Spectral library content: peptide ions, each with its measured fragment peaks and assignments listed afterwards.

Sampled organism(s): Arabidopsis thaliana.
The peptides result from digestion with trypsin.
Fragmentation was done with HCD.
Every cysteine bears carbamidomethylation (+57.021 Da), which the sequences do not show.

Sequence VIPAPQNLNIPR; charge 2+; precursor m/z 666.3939
117.131, 15
125.947, 16
129.101, 16
141.101, 241 (PA-CO internal)
169.096, 180 (PA internal)
178.222, 1000
178.251, 36
185.164, 288 (a2)
198.123, 49 (PQ-CO internal)
213.159, 81 (b2)
226.118, 183 (PQ internal)
255.143, 42 (y2-NH3)
272.171, 195 (y2)
340.160, 72 (PQN internal)
385.256, 48 (y3)
418.739, 38
453.248, 33 (PQNL internal)
467.759, 219 (y8-NH3++)
476.273, 809 (y8++)
499.225, 32
499.300, 92 (y4)
511.787, 51 (y9++)
560.315, 60 (y10++)
567.289, 52 (PQNLN internal)
580.224, 25
612.384, 116 (y5)
680.375, 64 (PQNLNI internal)
726.427, 522 (y6)
761.394, 25
837.457, 56 (y7-NH3)
854.487, 263 (y7)
865.458, 64
951.537, 969 (y8)
1022.575, 153 (y9)
1102.613, 32
1119.629, 691 (y10)
Certainty: 99%

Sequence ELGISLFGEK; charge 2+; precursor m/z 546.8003
110.071, 23
120.081, 64 (F immonium)
129.102, 65 (y1-H2O)
130.086, 54 (y1-NH3)
136.076, 61
141.066, 27
143.118, 161 (LG-CO internal)
147.112, 88 (y1)
152.328, 22
171.113, 34 (LG internal)
173.128, 37 (IS-CO internal)
175.119, 32
178.210, 94
178.230, 1000
187.960, 28
197.128, 139
201.123, 33 (IS internal)
206.746, 27
215.139, 395 (a2)
225.124, 124 (b2-H2O)
243.133, 40 (b2)
249.958, 42
258.144, 63 (y2-H2O)
281.956, 28
300.791, 29
312.832, 27
333.177, 202 (y3)
334.140, 56 (FGE internal)
338.815, 29
367.236, 64
405.212, 41 (SLFG internal)
480.247, 232 (y4)
510.707, 28
537.321, 36
538.345, 39
593.332, 94 (y5)
680.362, 465 (y6)
708.578, 30
793.438, 42 (y7)
850.465, 240 (y8)
Certainty: 99%